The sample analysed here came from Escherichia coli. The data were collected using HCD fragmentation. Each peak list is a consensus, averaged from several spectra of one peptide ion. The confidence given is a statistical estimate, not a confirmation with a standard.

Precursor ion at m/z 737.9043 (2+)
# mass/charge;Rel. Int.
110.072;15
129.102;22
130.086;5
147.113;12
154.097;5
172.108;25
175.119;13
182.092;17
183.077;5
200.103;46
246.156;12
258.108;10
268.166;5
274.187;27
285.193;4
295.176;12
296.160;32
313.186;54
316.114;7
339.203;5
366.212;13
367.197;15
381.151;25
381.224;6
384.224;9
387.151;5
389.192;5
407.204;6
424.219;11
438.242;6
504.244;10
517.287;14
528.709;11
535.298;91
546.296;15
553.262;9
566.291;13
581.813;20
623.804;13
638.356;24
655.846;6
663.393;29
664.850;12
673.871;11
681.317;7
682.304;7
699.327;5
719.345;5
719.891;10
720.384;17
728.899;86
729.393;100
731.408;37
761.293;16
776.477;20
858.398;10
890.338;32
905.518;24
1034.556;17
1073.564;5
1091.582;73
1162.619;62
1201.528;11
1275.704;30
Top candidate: QALAGEEIKPGPHK [very high, 99%]
Modified residues: none | Intensity explained: 77% | Stretches of unproven order: P12-H13
Annotated peaks:
ion	m/z
y1	147.113
y3	381.224
y4	438.242
y5	535.298
y6	663.393
y7	776.477
y8	905.518
y9	1034.556
y10	1091.582
y10^2	546.296
y11	1162.619
y11^2	581.813
y12	1275.704
y12^2	638.356
y13^2	673.871
b2	200.103
b3	313.186
b4	384.224
b7	699.327
b13^2	664.850
y1-H2O	129.102
y1-NH3	130.086
y10-H2O	1073.564
b2-H2O	182.092
b2-NH3	183.077
b3-H2O	295.176
b3-NH3	296.160
b4-H2O	366.212
b4-NH3	367.197
b5-NH3	424.219
b6-NH3	553.262
b7-H2O	681.317
b7-NH3	682.304
b13-H2O^2	655.846
a2	172.108
a3	285.193
prec-H2O^2	728.899
prec-NH3^2	729.393
internal AGE	258.108
internal GEE	316.114
internal AGEE	387.151
internal PGPH	389.192
H immonium	110.072